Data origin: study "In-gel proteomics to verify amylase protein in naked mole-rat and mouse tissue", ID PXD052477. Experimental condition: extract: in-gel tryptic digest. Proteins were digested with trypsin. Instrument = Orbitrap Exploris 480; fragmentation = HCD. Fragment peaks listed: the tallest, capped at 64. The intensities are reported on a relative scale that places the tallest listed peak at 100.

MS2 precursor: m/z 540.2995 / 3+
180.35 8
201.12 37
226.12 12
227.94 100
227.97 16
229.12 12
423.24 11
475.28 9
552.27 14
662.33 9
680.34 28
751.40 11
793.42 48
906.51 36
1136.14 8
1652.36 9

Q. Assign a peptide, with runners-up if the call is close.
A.
1) VEELNKLIQEFTR (99%)

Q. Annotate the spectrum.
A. 201.12 = a2, 229.12 = b2, 423.24 = y3, 552.27 = y4, 662.33 = y5-H2O, 680.34 = y5, 751.40 = y12-H2O++, 793.42 = y6, 906.51 = y7

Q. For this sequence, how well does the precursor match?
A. Theory gives m/z 540.2982; the error is then +2.5 ppm.

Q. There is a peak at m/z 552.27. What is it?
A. m/z 552.27: y4, the last 4 residues (EFTR), charge 1+.

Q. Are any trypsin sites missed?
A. 1; cleavage was missed after K6.